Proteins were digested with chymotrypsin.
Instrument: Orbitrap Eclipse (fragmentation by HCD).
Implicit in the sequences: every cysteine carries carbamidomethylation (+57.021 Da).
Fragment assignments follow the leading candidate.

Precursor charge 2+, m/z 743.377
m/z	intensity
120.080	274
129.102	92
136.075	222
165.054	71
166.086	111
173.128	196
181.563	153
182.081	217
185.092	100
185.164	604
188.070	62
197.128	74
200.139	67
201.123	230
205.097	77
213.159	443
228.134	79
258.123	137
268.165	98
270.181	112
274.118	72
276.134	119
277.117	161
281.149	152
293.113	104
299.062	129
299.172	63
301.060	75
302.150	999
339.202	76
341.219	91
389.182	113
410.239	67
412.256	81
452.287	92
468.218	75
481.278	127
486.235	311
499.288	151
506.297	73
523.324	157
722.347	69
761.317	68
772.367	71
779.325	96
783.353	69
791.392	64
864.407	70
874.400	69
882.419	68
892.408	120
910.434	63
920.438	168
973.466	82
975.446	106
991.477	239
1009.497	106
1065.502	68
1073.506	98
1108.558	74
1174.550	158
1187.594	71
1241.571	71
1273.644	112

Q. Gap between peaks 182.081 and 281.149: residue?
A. A difference of 99.068 is observed; it matches valine (V), residue mass 99.068.

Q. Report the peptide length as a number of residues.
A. Residue count: 14.

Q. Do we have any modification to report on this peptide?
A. Modifications to report: none.

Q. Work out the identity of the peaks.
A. 182.081 -> y1 | 281.149 -> y2 | 213.159 -> b2 | 270.181 -> b3 | 499.288 -> b6 | 791.392 -> b8 | 920.438 -> b9 | 991.477 -> b10 | 481.278 -> b6-H2O | 973.466 -> b10-H2O | 1187.594 -> b12-H2O | 185.164 -> a2 | 228.134 -> int IGG | 299.172 -> int IGGA | 136.075 -> imm. Y

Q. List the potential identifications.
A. VIGGATYEEALTVY
Reliability: secure, 98%
Close rivals: nothing close

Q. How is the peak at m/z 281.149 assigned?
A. m/z 281.149 = y2; the last 2 residues (VY), charge 1+.